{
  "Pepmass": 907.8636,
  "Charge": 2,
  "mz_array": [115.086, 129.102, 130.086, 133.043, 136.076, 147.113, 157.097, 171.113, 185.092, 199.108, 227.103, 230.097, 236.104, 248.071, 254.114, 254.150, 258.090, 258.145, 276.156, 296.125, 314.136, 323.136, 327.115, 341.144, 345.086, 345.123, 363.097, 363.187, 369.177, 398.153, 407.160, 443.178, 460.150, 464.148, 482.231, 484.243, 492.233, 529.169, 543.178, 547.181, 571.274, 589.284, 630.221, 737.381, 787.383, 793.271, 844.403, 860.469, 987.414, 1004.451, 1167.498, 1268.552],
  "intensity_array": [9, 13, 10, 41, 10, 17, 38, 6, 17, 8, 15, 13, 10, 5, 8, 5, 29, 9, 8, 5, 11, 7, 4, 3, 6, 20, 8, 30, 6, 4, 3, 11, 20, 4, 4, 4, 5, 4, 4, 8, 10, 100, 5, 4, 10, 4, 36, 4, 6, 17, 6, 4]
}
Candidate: SPC[Carbamidomethyl]SDTYC[Carbamidomethyl]GPTPESEK (confident, 99%)
Share of listed intensity explained: 85% | Taxon: Mus musculus
Peak identities: 147.113: y1 +K, 276.156: y2 +E, 363.187: y3 +S, 492.233: y4 +E, 589.284: y5 +P, 787.383: y7 +PT, 844.403: y8 +G, 1167.498: y10 +YC[Carbamidomethyl], 1268.552: y11 +T, 185.092: b2 +SP, 345.123: b3 +C[Carbamidomethyl], 547.181: b5 +SD, 129.102: y1-H2O, 130.086: y1-NH3, 258.145: y2-H2O, 571.274: y5-H2O, 987.414: y9-NH3, 327.115: b3-H2O, 529.169: b5-H2O, 630.221: b6-H2O, 157.097: a2, 171.113: int(PT-CO), 199.108: int(PT), 227.103: int(PE), 230.097: int(PC[Carbamidomethyl]-CO), 248.071: int(C[Carbamidomethyl]S), 258.090: int(PC[Carbamidomethyl]), 296.125: int(PES-H2O), 314.136: int(PES), 345.086: int(C[Carbamidomethyl]SD-H2O), 363.097: int(C[Carbamidomethyl]SD), 443.178: int(PESE), 460.150: int(PC[Carbamidomethyl]SD), 464.148: int(C[Carbamidomethyl]SDT), 133.043: C(cam) immonium, 136.076: Y immonium

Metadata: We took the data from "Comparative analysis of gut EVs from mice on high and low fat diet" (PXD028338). Taxon: Mus musculus. Experimental condition: material: small intestine-derived extracellular vesicles; treatment: high-fat diet; extract: ultracentrifugation and sucrose cushion EV pellet. The sample was digested using trypsin. Instrument used: Q Exactive HF.